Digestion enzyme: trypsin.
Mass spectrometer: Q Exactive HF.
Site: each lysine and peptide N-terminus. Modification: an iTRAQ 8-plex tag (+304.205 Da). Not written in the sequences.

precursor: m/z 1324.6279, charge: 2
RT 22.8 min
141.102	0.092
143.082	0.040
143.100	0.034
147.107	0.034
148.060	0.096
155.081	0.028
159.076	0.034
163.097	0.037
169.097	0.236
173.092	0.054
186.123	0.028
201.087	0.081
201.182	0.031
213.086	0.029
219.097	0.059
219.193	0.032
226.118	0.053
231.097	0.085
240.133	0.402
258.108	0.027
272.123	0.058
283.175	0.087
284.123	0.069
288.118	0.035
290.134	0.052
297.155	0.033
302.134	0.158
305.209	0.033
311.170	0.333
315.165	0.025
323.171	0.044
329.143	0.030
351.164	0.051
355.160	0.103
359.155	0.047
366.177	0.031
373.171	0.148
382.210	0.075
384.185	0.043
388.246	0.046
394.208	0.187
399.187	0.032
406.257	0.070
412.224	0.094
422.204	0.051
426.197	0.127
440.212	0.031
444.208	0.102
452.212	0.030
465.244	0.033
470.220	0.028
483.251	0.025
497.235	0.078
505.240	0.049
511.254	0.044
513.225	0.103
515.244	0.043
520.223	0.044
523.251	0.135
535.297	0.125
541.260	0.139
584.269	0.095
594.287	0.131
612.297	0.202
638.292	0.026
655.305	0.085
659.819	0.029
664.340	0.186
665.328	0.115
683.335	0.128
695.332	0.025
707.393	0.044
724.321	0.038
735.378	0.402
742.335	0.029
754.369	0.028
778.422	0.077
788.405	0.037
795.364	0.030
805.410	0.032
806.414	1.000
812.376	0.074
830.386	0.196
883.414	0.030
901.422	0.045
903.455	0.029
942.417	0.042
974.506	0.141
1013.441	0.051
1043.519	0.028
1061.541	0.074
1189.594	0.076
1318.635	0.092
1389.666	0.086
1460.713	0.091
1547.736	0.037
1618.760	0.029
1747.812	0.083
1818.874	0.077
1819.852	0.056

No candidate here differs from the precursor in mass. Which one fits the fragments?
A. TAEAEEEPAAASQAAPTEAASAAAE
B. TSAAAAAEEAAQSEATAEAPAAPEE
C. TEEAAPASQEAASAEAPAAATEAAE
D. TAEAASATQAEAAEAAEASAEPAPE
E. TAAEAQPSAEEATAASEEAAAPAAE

Answer: C (TEEAAPASQEAASAEAPAAATEAAE). Matches among the b and y ions: 5 for A, 2 for B, 22 for C, 2 for D and 6 for E.

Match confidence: 99%
Ions assigned: y1 148.060, y2-H2O 201.087, y2 219.097, internal AAP 240.133, y3-H2O 272.123, internal ATE-H2O 284.123, internal SAE 288.118, y3 290.134, internal ATE 302.134, cleaved tag 305.209, internal AAPA 311.170, internal AAAT 315.165, internal QEA 329.143, internal EAAS 359.155, internal AATE 373.171, internal PASQ 384.185, b1 406.257, internal PASQE 513.225, y5 520.223, b2 535.297, internal PAAATE 541.260, b3 664.340, b4 735.378, a5 778.422, b5-H2O 788.405, b5 806.414, y9-H2O 812.376, y9 830.386, y10-H2O 883.414, y10 901.422, b6 903.455, b7 974.506, b8-H2O 1043.519, b8 1061.541, b9 1189.594, b10 1318.635, b11 1389.666, b12 1460.713, b13 1547.736, b14 1618.760, b15 1747.812, b16 1818.874